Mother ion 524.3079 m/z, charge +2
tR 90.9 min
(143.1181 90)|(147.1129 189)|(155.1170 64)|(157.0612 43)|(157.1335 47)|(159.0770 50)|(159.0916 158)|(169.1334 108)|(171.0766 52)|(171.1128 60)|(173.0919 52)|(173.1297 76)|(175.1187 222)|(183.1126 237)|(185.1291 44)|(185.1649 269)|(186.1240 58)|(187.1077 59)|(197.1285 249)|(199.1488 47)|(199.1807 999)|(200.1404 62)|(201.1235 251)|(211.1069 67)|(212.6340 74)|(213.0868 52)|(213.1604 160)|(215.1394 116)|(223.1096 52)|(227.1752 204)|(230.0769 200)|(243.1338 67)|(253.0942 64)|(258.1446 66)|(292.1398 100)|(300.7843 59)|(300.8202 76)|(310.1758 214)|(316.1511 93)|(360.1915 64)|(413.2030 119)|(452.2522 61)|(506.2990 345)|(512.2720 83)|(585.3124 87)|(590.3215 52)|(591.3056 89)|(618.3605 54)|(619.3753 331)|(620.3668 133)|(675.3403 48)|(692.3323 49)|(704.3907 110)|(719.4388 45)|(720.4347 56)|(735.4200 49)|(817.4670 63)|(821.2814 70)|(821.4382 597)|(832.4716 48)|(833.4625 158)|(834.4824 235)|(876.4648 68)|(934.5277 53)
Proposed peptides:
1) LISDLPVYK [confident]
Molecular formula: C50H82N10O14; Calculated mass: 1046.6012 Da; Error: +0.0 ppm; Bond coverage: 6 of 8; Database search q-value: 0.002; Measured neutral mass: 1046.601 Da
Assigned peaks: 147.1129 (y(1) +K) | 310.1758 (y(2) +Y) | 506.2990 (y(4) +PV) | 619.3753 (y(5) +L) | 821.4382 (y(7) +SD) | 934.5277 (y(8) +I) | 227.1752 (b(2) +LI) | 720.4347 (b(7)-H2O) | 199.1807 (a(2)) | 316.1511 (int. ISD) | 360.1915 (int. PVY) | 413.2030 (int. SDLP)

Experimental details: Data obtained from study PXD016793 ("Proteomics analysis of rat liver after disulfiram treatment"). Sampled organism(s): Rattus norvegicus. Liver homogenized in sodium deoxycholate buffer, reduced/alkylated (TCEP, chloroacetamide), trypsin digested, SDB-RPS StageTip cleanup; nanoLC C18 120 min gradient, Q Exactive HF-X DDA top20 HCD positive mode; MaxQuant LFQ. Experimental condition: strain: Sprague-Dawley; material: liver; treatment: disulfiram; dose: 100 mg/kg body weight; medium: standard diet; time: 12 weeks. The proteins underwent trypsin digestion. Peptide fragmentation: HCD.